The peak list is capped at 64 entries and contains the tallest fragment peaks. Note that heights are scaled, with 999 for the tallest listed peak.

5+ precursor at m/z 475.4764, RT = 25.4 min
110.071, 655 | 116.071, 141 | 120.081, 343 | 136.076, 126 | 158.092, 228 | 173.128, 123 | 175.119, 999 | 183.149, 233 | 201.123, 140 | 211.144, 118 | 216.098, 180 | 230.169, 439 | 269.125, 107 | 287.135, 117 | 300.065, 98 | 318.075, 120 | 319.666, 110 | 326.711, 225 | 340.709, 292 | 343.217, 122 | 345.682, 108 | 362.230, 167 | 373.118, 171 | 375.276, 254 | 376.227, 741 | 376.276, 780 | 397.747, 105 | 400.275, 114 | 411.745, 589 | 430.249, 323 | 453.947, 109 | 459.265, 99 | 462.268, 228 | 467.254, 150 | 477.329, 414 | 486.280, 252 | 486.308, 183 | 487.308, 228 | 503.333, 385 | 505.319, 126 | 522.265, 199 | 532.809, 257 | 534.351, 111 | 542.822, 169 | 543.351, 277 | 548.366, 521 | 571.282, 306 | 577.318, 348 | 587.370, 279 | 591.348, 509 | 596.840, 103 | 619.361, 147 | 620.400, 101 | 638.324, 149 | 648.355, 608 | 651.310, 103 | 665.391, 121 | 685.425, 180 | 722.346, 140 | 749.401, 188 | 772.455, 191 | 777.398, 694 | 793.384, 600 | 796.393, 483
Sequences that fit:
1. K[TMT6plex]GQHAAEIQPLAQSHATK[TMT6plex] - 55%
2. [TMT6plex]-KGQHAAEIQPLAQSHATK[TMT6plex] - 30%
Species: Mus musculus
Observed mass: 2372.346 Da
Marked peaks for the first candidate: y1 = 376.276, y2 = 477.329, y3 = 548.366, y4 = 685.425, y4^2 = 343.217, y5 = 772.455, y7^2 = 486.280, y8^2 = 542.822, y9^2 = 591.348, b3 = 543.351, b4^2 = 340.709, b5^2 = 376.227, b6^2 = 411.745, b8^2 = 532.809, b9^2 = 596.840, int(AQS-18) = 269.125, int(AQS) = 287.135, Imm-H = 110.071

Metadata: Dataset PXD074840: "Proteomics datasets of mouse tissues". Organism: Mus musculus. Proteins were cut into peptides with trypsin. The instrument was Orbitrap Exploris 240, and the fragmentation method was HCD.